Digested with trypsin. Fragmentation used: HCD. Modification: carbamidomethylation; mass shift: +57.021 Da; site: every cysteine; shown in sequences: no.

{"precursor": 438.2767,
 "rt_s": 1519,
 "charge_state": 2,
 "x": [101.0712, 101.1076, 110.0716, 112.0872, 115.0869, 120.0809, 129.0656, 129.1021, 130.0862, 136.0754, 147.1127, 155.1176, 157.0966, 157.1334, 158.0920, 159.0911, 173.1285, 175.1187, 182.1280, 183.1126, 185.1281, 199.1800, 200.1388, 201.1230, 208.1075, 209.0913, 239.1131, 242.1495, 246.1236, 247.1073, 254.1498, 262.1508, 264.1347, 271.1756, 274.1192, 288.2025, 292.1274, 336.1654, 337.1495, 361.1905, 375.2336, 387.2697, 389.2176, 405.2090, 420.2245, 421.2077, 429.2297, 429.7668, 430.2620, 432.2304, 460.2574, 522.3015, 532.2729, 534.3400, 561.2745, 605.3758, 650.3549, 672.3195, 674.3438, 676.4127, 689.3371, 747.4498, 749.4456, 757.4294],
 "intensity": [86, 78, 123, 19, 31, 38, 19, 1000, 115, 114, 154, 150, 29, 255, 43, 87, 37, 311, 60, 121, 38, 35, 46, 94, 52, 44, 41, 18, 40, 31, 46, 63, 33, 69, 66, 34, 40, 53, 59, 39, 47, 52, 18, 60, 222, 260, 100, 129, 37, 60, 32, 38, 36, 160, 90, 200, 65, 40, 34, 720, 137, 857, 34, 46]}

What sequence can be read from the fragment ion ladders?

Neutral precursor mass: 874.539 Da, from m/z 438.2767 at charge 2+.

y ladder, read from the C-terminal end, beginning with water plus a proton (19.018):
y1 175.1187: +156.1009 = R
y2 288.2025: +113.0838 = L/I
y3 387.2697: +99.0672 = V
y4 534.3400: +147.0703 = F
y5 605.3758: +71.0358 = A
y6 676.4127: +71.0369 = A
y7 747.4498: +71.0371 = A
Spacing between the final y ion and MH+: 128.10 = K

Starting from a proton (1.007), the b series reads from the N-terminus:
b2 200.1388: +199.1315 = possibly A + K (order not shown)
b3 271.1756: +71.0368 = A

The match is the peptide KAAAFVLR. Its calculated mass is 874.539 Da. Caveat: nothing in these steps tells L from I.

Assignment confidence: high, 99%
Fragment assignments: 101.1076 a1; 112.0872 immonium R-NH3; 120.0809 immonium F; 158.0920 y1-NH3; 175.1187 y1; 182.1280 b2-H2O; 183.1126 b2-NH3; 200.1388 b2; 254.1498 b3-NH3; 271.1756 b3; 288.2025 y2; 387.2697 y3; 389.2176 int. AAFV; 429.7668 prec-NH3^2; 534.3400 y4; 605.3758 y5; 676.4127 y6; 747.4498 y7